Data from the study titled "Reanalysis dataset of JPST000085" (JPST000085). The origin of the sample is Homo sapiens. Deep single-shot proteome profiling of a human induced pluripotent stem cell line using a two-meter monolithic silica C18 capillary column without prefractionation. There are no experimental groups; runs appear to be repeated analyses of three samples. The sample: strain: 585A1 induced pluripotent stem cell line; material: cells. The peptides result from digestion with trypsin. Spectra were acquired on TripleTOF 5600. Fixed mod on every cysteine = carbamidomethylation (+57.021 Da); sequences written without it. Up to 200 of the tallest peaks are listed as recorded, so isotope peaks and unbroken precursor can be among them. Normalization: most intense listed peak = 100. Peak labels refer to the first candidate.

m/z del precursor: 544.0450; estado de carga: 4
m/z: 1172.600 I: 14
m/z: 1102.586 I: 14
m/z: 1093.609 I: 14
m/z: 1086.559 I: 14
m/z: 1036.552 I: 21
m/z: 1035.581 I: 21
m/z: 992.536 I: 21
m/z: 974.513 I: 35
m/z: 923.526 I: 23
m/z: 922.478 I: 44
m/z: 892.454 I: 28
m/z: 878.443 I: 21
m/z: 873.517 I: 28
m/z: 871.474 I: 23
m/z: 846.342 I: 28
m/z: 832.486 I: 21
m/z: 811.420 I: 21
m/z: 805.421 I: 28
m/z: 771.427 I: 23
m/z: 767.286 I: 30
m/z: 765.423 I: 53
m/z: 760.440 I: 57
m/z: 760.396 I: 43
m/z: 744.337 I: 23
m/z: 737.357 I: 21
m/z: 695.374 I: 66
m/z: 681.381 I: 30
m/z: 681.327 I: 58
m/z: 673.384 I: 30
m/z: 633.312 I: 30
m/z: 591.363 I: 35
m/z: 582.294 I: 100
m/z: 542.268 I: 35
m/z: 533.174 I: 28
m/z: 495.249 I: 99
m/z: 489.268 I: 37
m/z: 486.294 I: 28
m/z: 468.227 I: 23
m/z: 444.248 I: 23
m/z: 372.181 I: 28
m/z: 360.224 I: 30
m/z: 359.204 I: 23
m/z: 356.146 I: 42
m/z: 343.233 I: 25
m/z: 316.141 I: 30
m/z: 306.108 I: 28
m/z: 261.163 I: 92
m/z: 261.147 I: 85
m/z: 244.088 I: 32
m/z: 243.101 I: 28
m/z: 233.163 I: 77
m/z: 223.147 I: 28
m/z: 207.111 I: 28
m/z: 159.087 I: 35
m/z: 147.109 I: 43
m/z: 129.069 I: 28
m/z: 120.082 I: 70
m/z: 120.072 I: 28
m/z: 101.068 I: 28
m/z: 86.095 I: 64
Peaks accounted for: y5+ 495.249, y6+ +S 582.294, y7+ +L 695.374, y10+ +IVQ 1035.581, y15++ 771.427, b2+ +LF 261.163, b3+ +V 360.224, b7+ 760.396, y8-H2O+ 805.421, a2+ 233.163, immonium L/I 86.095, immonium F 120.082
Peptide candidates:
* LFVASNQGALHIVQLSGGSFK (fairly confident)
PTMs: none | Monoisotopic mass: 2172.1691 Da | Precursor error: -8.4 ppm | Backbone bonds with an ion: 8 of 20 | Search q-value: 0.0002 | Residues the ladder does not order: L1-F2, A4-N6, G8-H11, I12-Q14, G17-K21